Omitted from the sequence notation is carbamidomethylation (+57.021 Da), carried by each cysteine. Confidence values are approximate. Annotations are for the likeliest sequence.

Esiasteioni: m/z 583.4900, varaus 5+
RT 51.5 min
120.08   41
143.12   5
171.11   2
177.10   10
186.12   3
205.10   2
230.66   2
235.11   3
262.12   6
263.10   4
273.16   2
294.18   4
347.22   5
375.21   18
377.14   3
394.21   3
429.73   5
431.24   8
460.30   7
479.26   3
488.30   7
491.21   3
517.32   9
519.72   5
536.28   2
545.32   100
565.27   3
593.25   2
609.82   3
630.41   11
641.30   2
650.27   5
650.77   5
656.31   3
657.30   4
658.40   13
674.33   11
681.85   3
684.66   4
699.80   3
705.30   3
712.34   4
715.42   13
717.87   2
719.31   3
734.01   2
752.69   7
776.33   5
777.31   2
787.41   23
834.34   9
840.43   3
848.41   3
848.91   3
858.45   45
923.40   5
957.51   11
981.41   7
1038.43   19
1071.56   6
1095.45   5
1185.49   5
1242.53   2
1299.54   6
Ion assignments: imm F (120.08), IG-CO internal (143.12), IG internal (171.11), GF-CO internal (177.10), GF internal (205.10), FD-CO internal (235.11), FN internal (262.12), FD internal (263.10), b5^2 (273.16), y2 (294.18), a3 (347.22), b3 (375.21), DFN internal (377.14), y6^2 (394.21), y7^2 (429.73), y3 (431.24), a4 (460.30), y8^2 (479.26), b4 (488.30), a5 (517.32), y9^2 (536.28), b5 (545.32), y10^2 (609.82), a6 (630.41), y5-H2O (656.31), y5-NH3 (657.30), b6 (658.40), y5 (674.33), b13^2 (681.85), y18^3 (684.66), b7 (715.42), y20^3 (752.69), y6 (787.41), y7-H2O (840.43), b16^2 (848.41), b16^2+i (848.91), y7 (858.45), y8 (957.51), y9 (1071.56)
Match: RAFIGIGFGDRGDAFDFNVALQDHFK (90%)
Calculated monoisotopic mass: 2912.4358 Da
Mass error: -7.6 ppm
Intensity explained: 79%
Backbone bonds with an ion: 15 of 25
From protein: Adaptin ear-binding coat-associated protein 2 (NECAP2, Q9NVZ3)
Protein positions: 102-127
Protein's organism: Homo sapiens
Observed mass: 2912.414 Da

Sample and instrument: The origin of the sample is Homo sapiens. Peptides were produced with trypsin as the protease. Fragmentation by HCD.